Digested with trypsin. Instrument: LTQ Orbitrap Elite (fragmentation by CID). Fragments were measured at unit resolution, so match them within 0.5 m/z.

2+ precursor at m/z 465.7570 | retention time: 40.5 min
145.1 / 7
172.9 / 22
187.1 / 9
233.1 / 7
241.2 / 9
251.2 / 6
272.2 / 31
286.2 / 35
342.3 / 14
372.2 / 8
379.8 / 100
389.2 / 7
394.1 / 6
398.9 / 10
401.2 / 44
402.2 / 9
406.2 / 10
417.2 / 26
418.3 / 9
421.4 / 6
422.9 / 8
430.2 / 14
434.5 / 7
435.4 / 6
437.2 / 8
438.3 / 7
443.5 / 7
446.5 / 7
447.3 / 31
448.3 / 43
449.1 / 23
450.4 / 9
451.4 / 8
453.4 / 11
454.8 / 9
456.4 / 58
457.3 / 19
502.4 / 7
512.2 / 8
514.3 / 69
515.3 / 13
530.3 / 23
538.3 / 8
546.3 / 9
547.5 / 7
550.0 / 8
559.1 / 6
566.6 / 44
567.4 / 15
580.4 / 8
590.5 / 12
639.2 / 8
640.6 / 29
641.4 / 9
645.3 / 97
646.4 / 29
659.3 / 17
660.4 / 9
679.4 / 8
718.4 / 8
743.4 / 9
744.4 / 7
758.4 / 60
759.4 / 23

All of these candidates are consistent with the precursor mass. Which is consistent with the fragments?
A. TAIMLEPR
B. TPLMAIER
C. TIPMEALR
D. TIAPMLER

A
Counting the matched b and y ions gives 11 for A, 3 for B, 1 for C and 4 for D.

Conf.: 99%
Fragment assignments:
m/z 145.1: a2
m/z 172.9: b2
m/z 272.2: y2
m/z 286.2: b3
m/z 379.8: y6++
m/z 389.2: a4
m/z 401.2: y3
m/z 402.2: y3 13C
m/z 417.2: b4
m/z 418.3: b4 13C
m/z 456.4: precursor-H2O++
m/z 514.3: y4
m/z 515.3: y4 13C
m/z 530.3: b5
m/z 645.3: y5
m/z 646.4: y5 13C
m/z 659.3: b6
m/z 660.4: b6 13C
m/z 758.4: y6
m/z 759.4: y6 13C